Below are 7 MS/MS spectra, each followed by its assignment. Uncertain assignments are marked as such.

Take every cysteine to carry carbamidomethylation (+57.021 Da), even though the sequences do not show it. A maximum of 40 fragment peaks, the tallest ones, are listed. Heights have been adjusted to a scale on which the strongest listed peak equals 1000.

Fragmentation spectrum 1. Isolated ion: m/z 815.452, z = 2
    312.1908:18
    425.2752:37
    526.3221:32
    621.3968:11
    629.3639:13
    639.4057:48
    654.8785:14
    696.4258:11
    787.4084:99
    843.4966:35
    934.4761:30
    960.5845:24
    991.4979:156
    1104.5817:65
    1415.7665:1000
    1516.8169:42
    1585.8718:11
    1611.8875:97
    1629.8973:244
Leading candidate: LTPK(hib)IGFPWSEIR
Confidence: fairly high
Modified residues: hydroxyisobutyrylation on K4 | Chemical formula: C78H120N18O20 | Intensity explained: 93%
Explained peaks: 312.1908 is b(3) | 425.2752 is internal PK(hib)I | 526.3221 is b(4) | 621.3968 is b(5)-H2O | 629.3639 is internal PK(hib)IGF | 639.4057 is b(5) | 696.4258 is b(6) | 787.4084 is y(6) | 843.4966 is b(7) | 934.4761 is y(7) | 991.4979 is y(8) | 1104.5817 is y(9) | 1415.7665 is y(11) | 1516.8169 is y(12) | 1629.8973 is p

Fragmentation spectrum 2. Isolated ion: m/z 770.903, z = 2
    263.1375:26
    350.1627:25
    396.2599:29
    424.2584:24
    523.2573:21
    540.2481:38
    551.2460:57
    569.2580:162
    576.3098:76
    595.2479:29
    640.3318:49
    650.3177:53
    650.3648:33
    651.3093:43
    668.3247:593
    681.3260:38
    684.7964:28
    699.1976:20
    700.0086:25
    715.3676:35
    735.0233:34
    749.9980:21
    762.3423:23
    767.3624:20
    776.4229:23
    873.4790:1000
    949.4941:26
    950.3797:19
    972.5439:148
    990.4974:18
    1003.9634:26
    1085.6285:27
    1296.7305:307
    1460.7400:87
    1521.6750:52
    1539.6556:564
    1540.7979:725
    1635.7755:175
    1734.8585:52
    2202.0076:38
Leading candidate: EDPNLVPSISNK(lac)R
Confidence: fairly high
Modified residues: lactylation on K12 | Chemical formula: C65H109N19O24 | Intensity explained: 69%
Explained peaks: 424.2584 is internal PNLV | 551.2460 is b(5)-H2O | 569.2580 is b(5) | 576.3098 is y(4) | 640.3318 is a(6) | 650.3177 is b(6)-H2O | 651.3093 is b(6)-NH3 | 668.3247 is b(6) | 776.4229 is y(6) | 873.4790 is y(7) | 972.5439 is y(8) | 1085.6285 is y(9) | 1296.7305 is y(11) | 1540.7979 is p

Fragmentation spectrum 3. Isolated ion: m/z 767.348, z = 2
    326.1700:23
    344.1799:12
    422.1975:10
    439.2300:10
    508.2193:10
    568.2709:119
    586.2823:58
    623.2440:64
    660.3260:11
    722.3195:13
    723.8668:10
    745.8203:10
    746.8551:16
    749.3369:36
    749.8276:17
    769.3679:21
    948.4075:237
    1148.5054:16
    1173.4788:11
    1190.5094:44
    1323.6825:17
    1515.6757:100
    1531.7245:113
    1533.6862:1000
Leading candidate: EK(hib)NQPEVDMSDR
Confidence: low
Explained peaks: 326.1700 is b(2)-H2O | 344.1799 is b(2) | 508.2193 is y(4) | 568.2709 is b(4)-H2O | 586.2823 is b(4) | 623.2440 is y(5) | 722.3195 is y(6) | 948.4075 is y(8) | 1173.4788 is y(10)-NH3 | 1190.5094 is y(10) | 1533.6862 is p

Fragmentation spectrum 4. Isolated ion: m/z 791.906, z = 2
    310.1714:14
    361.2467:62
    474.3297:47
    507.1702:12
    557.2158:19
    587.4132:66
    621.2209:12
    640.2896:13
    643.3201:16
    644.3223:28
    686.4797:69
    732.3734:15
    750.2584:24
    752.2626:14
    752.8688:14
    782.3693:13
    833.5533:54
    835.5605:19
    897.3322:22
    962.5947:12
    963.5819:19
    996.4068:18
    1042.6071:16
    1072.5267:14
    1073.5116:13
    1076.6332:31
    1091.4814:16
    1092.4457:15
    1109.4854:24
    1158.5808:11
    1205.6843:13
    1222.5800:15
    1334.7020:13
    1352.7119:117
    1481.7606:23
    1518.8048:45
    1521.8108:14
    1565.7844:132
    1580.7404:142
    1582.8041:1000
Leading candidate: TEM(ox)ENEFVLIK(hib)K
Confidence: fairly high
Modified residues: oxidation on M3 and hydroxyisobutyrylation on K11 | Chemical formula: C70H115N15O24S | Intensity explained: 75%
Explained peaks: 361.2467 is y(2) | 474.3297 is y(3) | 507.1702 is b(4) | 587.4132 is y(4) | 621.2209 is b(5) | 686.4797 is y(5) | 732.3734 is y(11)-H2O 2+ | 750.2584 is b(6) | 833.5533 is y(6) | 897.3322 is b(7) | 962.5947 is y(7) | 996.4068 is b(8) | 1076.6332 is y(8) | 1091.4814 is b(9)-H2O | 1092.4457 is b(9)-NH3 | 1109.4854 is b(9) | 1205.6843 is y(9) | 1222.5800 is b(10) | 1334.7020 is y(10)-H2O | 1352.7119 is y(10) | 1481.7606 is y(11) | 1582.8041 is p

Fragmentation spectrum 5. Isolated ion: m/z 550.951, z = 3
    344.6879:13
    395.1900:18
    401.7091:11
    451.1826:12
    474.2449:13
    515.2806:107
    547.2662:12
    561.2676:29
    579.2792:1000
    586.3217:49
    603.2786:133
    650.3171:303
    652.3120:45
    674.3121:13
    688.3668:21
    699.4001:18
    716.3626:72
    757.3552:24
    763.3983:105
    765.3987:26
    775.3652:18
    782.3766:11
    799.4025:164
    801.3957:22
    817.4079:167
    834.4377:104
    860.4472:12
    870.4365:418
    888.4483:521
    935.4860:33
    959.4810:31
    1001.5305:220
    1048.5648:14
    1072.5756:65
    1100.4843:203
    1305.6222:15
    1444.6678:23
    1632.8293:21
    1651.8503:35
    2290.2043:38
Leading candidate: unassigned

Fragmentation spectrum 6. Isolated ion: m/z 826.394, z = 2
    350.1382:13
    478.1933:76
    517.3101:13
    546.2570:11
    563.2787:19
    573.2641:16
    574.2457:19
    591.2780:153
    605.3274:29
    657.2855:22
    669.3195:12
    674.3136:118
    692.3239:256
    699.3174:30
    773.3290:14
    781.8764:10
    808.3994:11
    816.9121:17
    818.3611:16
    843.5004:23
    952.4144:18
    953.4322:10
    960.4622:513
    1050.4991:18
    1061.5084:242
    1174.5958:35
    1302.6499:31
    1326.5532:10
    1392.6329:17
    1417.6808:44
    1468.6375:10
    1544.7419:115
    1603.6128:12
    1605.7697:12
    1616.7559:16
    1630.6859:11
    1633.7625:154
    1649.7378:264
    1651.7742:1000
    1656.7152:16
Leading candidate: SFDQLTPEESK(hib)ER
Confidence: fairly high
Modified residues: hydroxyisobutyrylation on K11 | Chemical formula: C70H110N18O28 | Intensity explained: 75%
Explained peaks: 350.1382 is b(3) | 478.1933 is b(4) | 563.2787 is a(5) | 573.2641 is b(5)-H2O | 574.2457 is b(5)-NH3 | 591.2780 is b(5) | 605.3274 is y(4) | 674.3136 is b(6)-H2O | 692.3239 is b(6) | 960.4622 is y(7) | 1061.5084 is y(8) | 1174.5958 is y(9) | 1302.6499 is y(10) | 1417.6808 is y(11) | 1651.7742 is p

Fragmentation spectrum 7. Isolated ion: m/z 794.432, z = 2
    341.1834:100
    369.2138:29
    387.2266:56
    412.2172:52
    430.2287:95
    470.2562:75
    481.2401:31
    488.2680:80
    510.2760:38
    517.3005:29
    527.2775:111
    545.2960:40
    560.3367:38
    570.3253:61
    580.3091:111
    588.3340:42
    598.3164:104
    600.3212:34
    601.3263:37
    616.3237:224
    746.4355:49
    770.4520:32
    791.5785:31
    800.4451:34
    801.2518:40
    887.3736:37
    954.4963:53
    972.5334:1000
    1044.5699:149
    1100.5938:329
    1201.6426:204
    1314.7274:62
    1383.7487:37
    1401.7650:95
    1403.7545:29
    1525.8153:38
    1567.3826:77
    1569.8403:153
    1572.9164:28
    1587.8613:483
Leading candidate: SVSLTGAPESVQK(hib)AK
Confidence: fairly high
Modified residues: hydroxyisobutyrylation on K13 | Chemical formula: C68H118N18O25 | Intensity explained: 72%
Explained peaks: 369.2138 is b(4)-H2O | 387.2266 is b(4) | 470.2562 is b(5)-H2O | 488.2680 is b(5) | 517.3005 is a(6) | 527.2775 is b(6)-H2O | 545.2960 is b(6) | 560.3367 is y(4) | 588.3340 is a(7) | 598.3164 is b(7)-H2O | 601.3263 is y(11) 2+ | 616.3237 is b(7) | 746.4355 is y(6) | 972.5334 is y(8) | 1100.5938 is y(10) | 1201.6426 is y(11) | 1314.7274 is y(12) | 1383.7487 is y(13)-H2O | 1401.7650 is y(13) | 1587.8613 is p

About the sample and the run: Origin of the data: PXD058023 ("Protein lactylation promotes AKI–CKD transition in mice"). The sample was taken from Mus musculus. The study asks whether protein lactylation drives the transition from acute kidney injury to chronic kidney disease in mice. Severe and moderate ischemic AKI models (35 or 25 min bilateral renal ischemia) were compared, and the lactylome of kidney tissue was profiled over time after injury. Digestion: trypsin. Analysis was carried out on timsTOF Pro. Multiply charged fragments may be listed at their singly charged m/z, since the data were charge-deconvoluted.